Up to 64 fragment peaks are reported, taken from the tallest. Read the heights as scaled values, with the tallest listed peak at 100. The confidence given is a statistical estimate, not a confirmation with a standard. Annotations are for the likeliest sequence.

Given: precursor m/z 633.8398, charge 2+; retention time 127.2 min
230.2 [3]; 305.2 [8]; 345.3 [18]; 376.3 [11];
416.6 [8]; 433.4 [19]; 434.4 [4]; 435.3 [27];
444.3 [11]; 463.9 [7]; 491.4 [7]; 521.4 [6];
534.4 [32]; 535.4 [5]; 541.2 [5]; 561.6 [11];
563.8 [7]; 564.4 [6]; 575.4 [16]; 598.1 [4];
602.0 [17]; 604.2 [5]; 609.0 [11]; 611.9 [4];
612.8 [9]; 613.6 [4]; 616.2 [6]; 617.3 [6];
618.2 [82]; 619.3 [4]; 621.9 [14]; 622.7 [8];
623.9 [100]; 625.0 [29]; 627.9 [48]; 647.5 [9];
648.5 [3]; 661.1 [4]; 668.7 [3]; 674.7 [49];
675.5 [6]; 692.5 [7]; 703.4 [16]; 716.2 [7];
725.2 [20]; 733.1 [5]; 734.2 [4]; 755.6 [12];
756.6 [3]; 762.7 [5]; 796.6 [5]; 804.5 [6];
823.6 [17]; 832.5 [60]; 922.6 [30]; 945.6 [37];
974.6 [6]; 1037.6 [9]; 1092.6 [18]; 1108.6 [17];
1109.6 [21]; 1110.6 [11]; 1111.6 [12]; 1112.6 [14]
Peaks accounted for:
y3	435.3
y4	564.4
y5	692.5
y6	823.6
y7	922.6
b1	345.3
b2	444.3
b3	575.4
b4	703.4
b5	832.5
b6	945.6
b7	1092.6
y2-NH3	305.2
a5	804.5
Ranked matches:
- [TMT6plex]-DVMQEIFR [99%]
Modifications: a TMT 6/10/11-plex tag on the N-terminus
Elemental formula: C53[13C]4H92N13[15N]O16S
Calculated mass: 1265.6641 Da
Share of listed intensity explained: 29%
Bond coverage: 7 of 7
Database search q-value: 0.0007
Measured neutral mass: 1265.665 Da
Order taken from the database: none

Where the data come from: Organism(s): Homo sapiens. Recorded for this sample: run type: fraction series; strain: Jurkat; material: cells; health: T-cell acute lymphoblastic leukemia cell line; time: 4 hours; tmt channels: vehicle (DMSO) x3, ALV1 1 µM, ALV2 1 µM; fraction: 24. The protease used was trypsin. MS/MS on Orbitrap Fusion Lumos, fragmentation by CID. Fragment masses are of low resolution, good to about 0.5 m/z.